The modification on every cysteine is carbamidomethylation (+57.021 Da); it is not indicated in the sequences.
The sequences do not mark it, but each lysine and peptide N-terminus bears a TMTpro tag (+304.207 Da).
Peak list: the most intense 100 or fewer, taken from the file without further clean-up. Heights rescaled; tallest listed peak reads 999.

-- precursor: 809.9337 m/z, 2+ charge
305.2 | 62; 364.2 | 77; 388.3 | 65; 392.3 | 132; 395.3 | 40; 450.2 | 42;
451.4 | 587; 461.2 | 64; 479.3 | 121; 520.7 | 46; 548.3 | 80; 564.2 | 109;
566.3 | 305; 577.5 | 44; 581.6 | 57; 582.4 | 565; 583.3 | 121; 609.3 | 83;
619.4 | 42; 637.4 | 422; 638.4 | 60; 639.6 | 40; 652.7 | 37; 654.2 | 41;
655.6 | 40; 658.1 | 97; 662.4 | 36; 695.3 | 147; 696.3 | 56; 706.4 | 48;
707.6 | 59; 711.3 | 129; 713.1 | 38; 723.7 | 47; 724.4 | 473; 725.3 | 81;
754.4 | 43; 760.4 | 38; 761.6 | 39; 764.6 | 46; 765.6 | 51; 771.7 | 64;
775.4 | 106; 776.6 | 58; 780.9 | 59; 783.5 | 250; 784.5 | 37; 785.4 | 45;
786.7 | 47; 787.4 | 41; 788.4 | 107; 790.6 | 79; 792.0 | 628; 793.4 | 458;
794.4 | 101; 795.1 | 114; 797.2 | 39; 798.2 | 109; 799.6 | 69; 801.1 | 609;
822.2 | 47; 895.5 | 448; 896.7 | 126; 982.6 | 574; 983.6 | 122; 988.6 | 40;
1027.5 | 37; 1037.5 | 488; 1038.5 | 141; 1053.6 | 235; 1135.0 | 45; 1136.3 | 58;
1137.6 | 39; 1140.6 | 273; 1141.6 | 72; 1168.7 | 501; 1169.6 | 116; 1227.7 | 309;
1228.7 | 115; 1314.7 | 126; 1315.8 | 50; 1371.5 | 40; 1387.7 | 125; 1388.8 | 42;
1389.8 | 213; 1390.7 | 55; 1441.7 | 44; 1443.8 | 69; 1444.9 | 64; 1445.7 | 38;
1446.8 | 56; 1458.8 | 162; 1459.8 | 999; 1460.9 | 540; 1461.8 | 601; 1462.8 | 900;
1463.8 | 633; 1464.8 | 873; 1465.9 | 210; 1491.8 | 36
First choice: SSSASSPEMK [99%]
Elemental formula: C55[13C]14H117N13[15N]4O24S; Precursor error: -0.0 ppm; Intensity explained: 48%; Cleavages seen: 8 of 9; Protein: Serine/arginine repetitive matrix protein 2 (SRRM2, Q9UQ35); Taxon: Homo sapiens
Explained peaks:
a1: 364.2
b1: 392.3
y1 or a2: 451.4
b2-H2O: 461.2
b2: 479.3
b3-H2O: 548.3
b3: 566.3
y2: 582.4
y2 iso1: 583.3
a4: 609.3
b4-H2O: 619.4
b4: 637.4
b4 iso1: 638.4
b5-H2O: 706.4
y3: 711.3
b5: 724.4
b5 iso1: 725.3
a6: 783.5
y4-H2O: 790.6
b6-H2O: 793.4
b6-H2O iso1: 794.4
prec-H2O++: 801.1
y5: 895.5
y5 iso1: 896.7
y6: 982.6
y6 iso1: 983.6
b8: 1037.5
b8 iso1: 1038.5
y7: 1053.6
y8: 1140.6
y8 iso1: 1141.6
b9: 1168.7
b9 iso1: 1169.6
y9: 1227.7
y9 iso1: 1228.7

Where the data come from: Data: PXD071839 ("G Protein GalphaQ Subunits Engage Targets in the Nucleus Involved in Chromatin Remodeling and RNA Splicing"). Biological source: Homo sapiens. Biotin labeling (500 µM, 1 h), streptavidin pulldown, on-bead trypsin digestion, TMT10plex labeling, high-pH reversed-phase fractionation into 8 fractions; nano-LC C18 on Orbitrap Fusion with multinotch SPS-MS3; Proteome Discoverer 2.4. Experimental condition: strain: HEK293A; material: cells; extract: streptavidin pulldown of biotinylated proteins; multiplexed conditions: Galphaq(Q209L)-TurboID, Galphaq(wild type)-TurboID, TurboID-CaaX control. Digestion of the proteins employed trypsin. Instrument: Orbitrap Fusion; fragmentation: CID. Fragment tolerance: 0.5 m/z.